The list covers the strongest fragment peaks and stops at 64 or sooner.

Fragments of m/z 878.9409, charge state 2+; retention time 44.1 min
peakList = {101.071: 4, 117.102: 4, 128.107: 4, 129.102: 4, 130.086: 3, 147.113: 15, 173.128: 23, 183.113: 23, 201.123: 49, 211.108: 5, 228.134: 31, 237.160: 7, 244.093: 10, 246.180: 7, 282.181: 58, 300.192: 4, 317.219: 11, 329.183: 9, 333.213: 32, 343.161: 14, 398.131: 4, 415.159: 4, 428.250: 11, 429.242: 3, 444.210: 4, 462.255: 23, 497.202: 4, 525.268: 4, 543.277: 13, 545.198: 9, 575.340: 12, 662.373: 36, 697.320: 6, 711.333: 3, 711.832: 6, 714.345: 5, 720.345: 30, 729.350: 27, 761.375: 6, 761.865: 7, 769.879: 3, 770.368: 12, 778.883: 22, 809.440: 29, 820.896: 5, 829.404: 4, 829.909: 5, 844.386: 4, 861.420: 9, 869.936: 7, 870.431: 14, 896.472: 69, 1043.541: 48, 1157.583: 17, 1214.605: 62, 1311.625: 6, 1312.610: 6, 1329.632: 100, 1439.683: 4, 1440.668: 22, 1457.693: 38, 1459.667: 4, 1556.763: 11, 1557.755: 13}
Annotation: Q immonium (101.07), y1-H2O (129.10), y1-NH3 (130.09), y1 (147.11), a2 (173.13), b2-H2O (183.11), b2 (201.12), internal VQ (228.13), internal QD (244.09), y2 (246.18), b3-H2O (282.18), b3 (300.19), internal TVQ (329.18), y3 (333.21), internal VQD (343.16), internal QDGN (415.16), b4 (428.25), internal TVQD (444.21), y4 (462.26), b5-H2O (525.27), b5 (543.28), y5 (575.34), y6 (662.37), b7-NH3 (697.32), b7 (714.35), y13-H2O²⁺ (720.35), y13²⁺ (729.35), y14-H2O²⁺ (769.88), y14-NH3²⁺ (770.37), y14²⁺ (778.88), y7 (809.44), y15-NH3²⁺ (820.90), y15²⁺ (829.40), y15²⁺ isotope (829.91), b8-NH3 (844.39), precursor-H2O²⁺ (869.94), precursor-NH3²⁺ (870.43), y8 (896.47), y9 (1043.54), y10 (1157.58), y11 (1214.61), y12-H2O (1311.63), y12-NH3 (1312.61), y12 (1329.63), y13-H2O (1439.68), y13-NH3 (1440.67), y13 (1457.69), y14 (1556.76), y14 isotope (1557.76)
Top hit: VTVQDGNFSFSLESVK
Match confidence: near certain
PTMs: none
Molecular formula: C78H121N19O27
Theoretical neutral mass: 1755.8679 Da
Precursor mass error: -0.4 ppm
Share of listed intensity explained: 92%
Bond coverage: 15 of 15
Observed mass: 1755.867 Da
Residues the ladder does not order: none

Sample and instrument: Sample conditions: run type: standard. Precursor fragmentation: HCD. Material: synthetic peptides.